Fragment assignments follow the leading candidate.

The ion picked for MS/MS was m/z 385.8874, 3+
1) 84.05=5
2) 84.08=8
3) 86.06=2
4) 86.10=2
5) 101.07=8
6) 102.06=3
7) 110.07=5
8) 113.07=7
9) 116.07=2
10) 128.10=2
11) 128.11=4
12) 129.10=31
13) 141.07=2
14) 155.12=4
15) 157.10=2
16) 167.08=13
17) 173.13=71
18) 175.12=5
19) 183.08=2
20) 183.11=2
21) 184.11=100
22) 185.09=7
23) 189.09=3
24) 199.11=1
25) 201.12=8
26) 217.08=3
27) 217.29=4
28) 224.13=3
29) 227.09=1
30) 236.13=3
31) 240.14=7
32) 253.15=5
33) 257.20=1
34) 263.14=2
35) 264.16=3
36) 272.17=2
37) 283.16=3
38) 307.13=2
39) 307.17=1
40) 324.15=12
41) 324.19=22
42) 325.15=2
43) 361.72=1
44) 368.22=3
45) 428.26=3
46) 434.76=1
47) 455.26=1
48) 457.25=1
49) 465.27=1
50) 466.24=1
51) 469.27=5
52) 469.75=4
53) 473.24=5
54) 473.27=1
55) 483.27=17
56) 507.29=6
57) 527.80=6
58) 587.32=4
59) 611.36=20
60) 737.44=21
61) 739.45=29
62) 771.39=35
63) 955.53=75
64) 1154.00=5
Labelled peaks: 84.05 Imm-E-H2O, 84.08 Imm-K-NH3, 102.06 Imm-E, 173.13 a2, 175.12 y1, 183.11 b2-H2O, 201.12 b2, 272.17 y2, 361.72 y6-NH3 2+, 434.76 y7 2+, 466.24 y4-NH3, 469.27 y8-H2O 2+, 469.75 y8-NH3 2+, 483.27 y4, 527.80 y9 2+, 611.36 y5, 739.45 y6, 955.53 y8
Possible identities: {"TVSEKKNPPR": 0.99}
PTMs: none
Calculated monoisotopic mass: 1154.6408 Da
Precursor mass error: -0.3 ppm
Share of listed intensity explained: 42%
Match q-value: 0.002
Species: Homo sapiens
Measured neutral mass: 1154.640 Da
Order not shown by the fragments: N7-P8

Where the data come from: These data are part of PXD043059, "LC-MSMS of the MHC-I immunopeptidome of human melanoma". Origin (species): Homo sapiens. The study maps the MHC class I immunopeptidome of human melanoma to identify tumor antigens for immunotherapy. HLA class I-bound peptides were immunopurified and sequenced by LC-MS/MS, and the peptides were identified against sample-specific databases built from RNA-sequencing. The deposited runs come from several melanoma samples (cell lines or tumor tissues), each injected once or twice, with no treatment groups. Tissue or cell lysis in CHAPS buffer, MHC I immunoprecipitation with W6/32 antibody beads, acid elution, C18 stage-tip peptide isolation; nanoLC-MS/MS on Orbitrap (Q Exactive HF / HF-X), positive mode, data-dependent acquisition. Experimental condition: extract: MHC class I immunoprecipitated peptides. The workflow contained no protease digestion step.